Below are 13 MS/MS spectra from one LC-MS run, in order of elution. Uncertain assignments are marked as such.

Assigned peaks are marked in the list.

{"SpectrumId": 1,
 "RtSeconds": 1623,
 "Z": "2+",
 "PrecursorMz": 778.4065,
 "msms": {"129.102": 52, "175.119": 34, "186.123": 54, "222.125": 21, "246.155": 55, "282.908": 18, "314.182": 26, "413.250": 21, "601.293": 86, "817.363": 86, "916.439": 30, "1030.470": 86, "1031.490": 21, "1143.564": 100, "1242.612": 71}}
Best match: not identified

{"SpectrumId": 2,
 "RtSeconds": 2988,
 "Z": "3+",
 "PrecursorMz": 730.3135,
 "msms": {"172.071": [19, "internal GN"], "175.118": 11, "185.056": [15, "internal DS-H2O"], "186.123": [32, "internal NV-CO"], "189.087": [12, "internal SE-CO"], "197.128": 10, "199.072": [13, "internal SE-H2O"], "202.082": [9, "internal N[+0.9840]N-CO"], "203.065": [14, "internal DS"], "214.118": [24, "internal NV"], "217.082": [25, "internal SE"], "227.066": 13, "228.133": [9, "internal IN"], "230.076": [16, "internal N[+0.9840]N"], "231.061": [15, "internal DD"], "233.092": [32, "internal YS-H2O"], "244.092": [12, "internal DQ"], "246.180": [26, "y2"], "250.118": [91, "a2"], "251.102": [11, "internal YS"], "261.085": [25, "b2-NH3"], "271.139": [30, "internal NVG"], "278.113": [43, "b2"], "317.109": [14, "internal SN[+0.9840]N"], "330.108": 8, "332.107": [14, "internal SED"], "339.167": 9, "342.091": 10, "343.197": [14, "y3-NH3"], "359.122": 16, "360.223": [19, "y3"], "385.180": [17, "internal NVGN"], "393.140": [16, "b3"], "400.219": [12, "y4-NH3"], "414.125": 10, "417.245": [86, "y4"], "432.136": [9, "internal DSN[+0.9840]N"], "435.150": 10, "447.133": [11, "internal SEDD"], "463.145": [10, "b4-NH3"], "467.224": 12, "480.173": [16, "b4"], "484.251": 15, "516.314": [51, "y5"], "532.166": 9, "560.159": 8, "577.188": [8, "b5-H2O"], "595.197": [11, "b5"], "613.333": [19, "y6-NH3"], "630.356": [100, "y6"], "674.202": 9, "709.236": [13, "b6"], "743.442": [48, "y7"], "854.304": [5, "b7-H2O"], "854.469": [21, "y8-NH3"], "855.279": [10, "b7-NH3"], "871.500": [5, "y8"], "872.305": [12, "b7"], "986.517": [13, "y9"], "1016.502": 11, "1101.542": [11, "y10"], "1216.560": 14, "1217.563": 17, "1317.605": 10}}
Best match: NYDSN[+0.9840]NYSEDDQINVGNVK (85%); NYDSNN[+0.9840]YSEDDQINVGNVK (10%)
Modifications: deamidation on N5
Formula: C90H133N25O39

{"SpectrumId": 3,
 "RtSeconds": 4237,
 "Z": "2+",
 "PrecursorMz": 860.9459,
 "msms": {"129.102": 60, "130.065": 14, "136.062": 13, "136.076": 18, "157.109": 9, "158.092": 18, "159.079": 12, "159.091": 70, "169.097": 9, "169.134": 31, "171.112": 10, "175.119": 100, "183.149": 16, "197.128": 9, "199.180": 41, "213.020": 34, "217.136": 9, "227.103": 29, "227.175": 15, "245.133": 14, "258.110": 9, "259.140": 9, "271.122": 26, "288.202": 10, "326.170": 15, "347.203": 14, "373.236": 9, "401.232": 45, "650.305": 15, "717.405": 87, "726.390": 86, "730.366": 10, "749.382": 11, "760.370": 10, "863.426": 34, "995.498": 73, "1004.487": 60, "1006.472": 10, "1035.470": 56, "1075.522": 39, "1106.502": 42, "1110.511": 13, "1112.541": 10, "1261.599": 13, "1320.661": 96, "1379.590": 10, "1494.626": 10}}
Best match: no peptide assigned

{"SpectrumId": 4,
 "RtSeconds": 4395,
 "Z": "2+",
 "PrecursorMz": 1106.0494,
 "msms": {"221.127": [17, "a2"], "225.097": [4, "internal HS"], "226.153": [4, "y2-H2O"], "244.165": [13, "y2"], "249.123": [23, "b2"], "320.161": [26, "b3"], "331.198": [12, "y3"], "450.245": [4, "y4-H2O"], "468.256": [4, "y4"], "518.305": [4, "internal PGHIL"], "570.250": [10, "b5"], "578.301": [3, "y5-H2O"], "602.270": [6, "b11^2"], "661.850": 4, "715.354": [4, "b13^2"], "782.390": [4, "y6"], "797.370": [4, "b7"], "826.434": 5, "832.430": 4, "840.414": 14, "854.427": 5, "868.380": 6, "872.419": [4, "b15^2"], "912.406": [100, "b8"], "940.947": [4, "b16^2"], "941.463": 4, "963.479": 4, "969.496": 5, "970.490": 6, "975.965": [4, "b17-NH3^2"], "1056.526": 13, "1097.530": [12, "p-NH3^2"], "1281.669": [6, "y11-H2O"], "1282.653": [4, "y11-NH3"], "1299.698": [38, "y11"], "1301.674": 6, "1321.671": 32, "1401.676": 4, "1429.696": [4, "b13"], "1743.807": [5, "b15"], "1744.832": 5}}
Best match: TFALDLNDPGHILWQHSPK with a sodium ion in place of a proton (+21.982 Da) (unlocalised) (90%)

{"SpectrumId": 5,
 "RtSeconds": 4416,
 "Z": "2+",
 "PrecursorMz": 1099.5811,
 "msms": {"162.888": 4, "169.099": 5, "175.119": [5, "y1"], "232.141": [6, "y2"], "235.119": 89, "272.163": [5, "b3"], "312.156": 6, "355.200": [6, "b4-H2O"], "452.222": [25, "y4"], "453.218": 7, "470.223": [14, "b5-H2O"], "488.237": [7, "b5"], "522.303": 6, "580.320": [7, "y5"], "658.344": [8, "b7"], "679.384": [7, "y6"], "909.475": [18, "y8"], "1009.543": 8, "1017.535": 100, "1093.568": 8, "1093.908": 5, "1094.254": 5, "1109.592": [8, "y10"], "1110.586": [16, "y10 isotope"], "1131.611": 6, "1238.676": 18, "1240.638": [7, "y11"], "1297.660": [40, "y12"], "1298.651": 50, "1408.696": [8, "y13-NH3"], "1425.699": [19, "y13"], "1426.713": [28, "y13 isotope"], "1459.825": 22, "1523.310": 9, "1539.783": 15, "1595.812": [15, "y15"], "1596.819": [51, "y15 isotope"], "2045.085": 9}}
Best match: SALTDLGLQGMTVTEVKGYGR isolated at M+2 (85%)
Modifications: none
Formula: C94H158N26O32S

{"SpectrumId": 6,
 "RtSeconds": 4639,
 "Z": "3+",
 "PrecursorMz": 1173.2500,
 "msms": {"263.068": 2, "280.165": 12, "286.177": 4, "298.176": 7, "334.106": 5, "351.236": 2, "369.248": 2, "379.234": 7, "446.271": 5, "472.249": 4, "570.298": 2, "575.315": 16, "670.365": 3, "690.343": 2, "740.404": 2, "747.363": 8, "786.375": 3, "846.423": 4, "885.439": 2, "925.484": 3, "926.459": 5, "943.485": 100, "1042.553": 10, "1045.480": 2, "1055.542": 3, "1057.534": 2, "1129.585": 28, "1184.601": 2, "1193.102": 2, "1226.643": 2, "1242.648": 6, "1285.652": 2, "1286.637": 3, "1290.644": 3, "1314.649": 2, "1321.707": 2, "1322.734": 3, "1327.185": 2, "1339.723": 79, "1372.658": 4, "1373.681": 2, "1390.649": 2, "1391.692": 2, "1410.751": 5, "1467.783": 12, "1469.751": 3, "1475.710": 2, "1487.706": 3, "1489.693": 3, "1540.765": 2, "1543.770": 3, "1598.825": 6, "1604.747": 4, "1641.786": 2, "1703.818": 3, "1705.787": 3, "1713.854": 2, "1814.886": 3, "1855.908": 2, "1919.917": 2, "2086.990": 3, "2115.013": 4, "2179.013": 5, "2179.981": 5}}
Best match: unknown

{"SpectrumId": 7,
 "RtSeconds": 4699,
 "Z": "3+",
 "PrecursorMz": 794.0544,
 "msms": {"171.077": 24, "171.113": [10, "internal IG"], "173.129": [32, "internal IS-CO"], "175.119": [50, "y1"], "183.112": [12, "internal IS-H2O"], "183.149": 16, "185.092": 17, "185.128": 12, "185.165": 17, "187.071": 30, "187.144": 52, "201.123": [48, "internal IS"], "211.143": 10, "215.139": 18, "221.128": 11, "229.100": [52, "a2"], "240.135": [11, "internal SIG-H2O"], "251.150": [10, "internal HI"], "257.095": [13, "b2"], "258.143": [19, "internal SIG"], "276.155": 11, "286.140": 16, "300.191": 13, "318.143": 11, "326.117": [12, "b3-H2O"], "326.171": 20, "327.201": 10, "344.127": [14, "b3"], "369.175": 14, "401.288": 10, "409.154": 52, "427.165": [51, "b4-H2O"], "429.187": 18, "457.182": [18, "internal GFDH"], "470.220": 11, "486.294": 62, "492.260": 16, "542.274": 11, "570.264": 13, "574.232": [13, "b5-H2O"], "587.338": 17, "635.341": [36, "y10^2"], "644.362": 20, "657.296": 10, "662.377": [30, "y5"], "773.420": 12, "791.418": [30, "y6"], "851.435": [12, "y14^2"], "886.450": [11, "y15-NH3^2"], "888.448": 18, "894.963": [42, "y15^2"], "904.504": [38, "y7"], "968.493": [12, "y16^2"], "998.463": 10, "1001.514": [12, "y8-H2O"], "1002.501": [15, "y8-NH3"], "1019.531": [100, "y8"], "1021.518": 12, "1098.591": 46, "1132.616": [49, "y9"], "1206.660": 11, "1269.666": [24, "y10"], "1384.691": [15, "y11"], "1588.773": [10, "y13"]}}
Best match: C[+39.9949]ISTFSIGFDHIDLEAC[+57.0215]KKR (75%)

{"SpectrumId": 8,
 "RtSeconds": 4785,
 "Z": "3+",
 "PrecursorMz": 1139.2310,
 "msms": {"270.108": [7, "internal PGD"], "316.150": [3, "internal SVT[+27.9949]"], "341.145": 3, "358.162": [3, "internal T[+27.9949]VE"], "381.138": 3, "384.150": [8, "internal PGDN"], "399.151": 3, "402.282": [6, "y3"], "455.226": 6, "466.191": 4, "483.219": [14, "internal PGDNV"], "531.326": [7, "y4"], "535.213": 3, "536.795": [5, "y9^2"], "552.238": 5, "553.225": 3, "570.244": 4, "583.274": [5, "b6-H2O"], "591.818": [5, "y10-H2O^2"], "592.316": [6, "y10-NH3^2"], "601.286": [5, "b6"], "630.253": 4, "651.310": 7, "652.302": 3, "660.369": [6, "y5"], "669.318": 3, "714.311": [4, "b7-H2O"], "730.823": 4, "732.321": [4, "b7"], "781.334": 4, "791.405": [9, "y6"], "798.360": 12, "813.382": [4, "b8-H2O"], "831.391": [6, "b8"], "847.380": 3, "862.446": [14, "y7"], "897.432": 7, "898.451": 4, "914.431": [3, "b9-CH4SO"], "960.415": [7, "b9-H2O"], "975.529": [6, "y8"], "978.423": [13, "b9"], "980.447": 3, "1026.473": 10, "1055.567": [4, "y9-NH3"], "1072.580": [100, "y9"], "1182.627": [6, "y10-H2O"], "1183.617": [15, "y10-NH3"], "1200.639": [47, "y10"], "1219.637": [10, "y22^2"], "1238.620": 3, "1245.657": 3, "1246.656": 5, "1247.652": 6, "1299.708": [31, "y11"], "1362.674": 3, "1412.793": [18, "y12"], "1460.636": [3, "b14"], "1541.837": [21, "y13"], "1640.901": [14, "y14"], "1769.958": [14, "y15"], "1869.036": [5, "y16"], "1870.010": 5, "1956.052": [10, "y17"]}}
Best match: LAEGTEMVM[+15.9949]PGDNVSVT[+27.9949]VELVQPIAMEEKVR (85%)
Modifications: oxidation on M9 and formylation on T17
Formula: C145H243N37O51S3

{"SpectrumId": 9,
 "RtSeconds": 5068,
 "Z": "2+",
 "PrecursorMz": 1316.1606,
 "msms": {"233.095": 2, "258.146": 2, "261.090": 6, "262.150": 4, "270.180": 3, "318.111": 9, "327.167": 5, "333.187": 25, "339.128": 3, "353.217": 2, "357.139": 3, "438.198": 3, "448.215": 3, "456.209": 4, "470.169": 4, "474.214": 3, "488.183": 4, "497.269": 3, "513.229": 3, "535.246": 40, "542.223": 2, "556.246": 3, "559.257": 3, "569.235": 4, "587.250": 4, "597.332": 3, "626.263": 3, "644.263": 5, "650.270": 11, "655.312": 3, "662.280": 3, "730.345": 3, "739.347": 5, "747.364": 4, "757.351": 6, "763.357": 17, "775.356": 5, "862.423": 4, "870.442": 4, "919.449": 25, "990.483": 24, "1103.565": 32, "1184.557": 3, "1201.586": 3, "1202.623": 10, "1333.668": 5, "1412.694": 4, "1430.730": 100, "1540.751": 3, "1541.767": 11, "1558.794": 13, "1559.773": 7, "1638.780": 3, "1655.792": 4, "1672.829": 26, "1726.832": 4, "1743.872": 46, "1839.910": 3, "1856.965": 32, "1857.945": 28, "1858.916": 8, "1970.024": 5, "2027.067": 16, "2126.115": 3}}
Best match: not identified

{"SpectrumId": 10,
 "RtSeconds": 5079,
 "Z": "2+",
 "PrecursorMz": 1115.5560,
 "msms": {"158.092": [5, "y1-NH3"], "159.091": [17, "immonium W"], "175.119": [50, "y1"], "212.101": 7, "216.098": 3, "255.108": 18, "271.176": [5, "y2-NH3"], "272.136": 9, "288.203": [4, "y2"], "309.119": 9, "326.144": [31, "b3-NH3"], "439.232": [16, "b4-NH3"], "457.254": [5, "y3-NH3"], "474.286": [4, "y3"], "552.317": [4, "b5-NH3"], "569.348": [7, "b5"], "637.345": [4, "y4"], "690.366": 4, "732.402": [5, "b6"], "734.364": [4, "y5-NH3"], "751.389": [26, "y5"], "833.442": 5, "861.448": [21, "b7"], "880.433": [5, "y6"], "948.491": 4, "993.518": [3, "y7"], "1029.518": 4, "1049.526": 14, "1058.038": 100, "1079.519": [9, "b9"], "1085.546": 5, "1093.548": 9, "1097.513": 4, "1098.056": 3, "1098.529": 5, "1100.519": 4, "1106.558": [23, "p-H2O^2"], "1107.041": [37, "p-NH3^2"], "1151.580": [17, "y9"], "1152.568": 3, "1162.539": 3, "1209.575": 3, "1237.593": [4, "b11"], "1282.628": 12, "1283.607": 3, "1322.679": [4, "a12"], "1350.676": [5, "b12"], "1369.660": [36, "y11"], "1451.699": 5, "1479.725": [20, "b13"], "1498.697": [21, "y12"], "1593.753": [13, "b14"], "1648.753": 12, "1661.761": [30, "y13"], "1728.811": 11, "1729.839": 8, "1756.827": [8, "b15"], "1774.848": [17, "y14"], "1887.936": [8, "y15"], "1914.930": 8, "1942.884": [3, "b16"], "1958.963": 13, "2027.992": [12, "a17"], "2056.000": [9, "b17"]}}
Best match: GRT[+27.9949]LLYEAM[+15.9949]GTLENYWLR (65%); [+27.9949]-GRTLLYEAM[+15.9949]GTLENYWLR (25%)

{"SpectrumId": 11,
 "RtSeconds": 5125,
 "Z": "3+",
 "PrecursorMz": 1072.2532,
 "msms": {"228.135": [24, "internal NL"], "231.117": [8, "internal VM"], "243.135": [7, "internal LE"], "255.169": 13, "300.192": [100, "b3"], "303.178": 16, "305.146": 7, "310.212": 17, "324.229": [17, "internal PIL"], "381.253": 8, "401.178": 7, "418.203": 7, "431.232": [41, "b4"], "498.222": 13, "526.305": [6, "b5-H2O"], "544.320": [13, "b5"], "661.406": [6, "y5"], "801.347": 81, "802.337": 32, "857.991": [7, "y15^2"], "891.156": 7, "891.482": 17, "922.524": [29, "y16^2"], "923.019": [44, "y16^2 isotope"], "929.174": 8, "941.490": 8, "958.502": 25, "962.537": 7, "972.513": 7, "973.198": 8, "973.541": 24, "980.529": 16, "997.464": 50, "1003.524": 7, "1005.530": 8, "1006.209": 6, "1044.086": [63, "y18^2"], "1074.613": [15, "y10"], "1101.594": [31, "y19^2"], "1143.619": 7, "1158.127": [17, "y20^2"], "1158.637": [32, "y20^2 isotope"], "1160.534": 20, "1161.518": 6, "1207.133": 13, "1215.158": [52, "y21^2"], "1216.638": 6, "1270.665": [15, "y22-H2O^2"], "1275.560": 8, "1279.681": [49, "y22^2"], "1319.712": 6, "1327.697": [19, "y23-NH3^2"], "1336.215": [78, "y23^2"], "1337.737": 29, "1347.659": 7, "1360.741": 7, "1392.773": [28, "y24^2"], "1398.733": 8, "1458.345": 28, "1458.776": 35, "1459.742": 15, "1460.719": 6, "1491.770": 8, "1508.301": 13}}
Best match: SLVMILENLS[+27.9949]KDEILERELATGAPILYR (40%)

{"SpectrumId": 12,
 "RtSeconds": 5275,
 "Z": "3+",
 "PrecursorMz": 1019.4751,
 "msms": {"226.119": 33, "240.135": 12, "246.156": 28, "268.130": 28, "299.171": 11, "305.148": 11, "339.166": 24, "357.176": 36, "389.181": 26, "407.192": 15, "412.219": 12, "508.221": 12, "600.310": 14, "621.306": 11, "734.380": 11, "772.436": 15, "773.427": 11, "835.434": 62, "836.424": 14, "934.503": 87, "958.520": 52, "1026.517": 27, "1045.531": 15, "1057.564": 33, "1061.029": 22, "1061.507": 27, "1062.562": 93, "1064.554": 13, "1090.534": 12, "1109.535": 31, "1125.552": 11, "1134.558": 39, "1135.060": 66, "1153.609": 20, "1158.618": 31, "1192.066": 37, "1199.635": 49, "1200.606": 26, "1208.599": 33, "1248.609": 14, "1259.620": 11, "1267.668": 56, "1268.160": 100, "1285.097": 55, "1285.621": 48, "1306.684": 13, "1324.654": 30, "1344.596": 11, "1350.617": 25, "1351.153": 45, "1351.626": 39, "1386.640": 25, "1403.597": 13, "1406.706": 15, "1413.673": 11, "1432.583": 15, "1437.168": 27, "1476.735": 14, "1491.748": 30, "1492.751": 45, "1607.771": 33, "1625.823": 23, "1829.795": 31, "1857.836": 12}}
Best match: unidentified

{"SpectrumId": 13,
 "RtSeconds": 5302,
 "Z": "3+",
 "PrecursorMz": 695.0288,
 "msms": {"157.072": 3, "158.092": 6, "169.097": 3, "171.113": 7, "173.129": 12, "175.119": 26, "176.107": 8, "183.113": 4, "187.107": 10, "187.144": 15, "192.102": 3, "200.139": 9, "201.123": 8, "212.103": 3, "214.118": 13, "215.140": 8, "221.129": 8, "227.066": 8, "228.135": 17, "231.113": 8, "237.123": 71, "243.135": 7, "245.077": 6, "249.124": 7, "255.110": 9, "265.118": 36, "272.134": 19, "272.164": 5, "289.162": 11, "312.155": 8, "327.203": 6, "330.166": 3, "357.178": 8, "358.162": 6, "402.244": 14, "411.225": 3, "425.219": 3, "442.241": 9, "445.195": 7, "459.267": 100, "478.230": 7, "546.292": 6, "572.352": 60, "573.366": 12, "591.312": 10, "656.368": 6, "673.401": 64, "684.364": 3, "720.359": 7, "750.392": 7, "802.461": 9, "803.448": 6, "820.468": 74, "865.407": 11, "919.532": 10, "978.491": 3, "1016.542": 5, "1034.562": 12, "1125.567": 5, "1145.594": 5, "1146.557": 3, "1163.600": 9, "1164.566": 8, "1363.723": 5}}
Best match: not identified

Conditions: Sample source (organism): Hyphomicrobium sp. MC8b. Sample conditions: strain: MC8b; material: cells; medium: mineral minimal medium; time: exponential phase; genome: PRJEB40967. The enzyme used for digestion was trypsin. The peptides were measured on Q Exactive HF.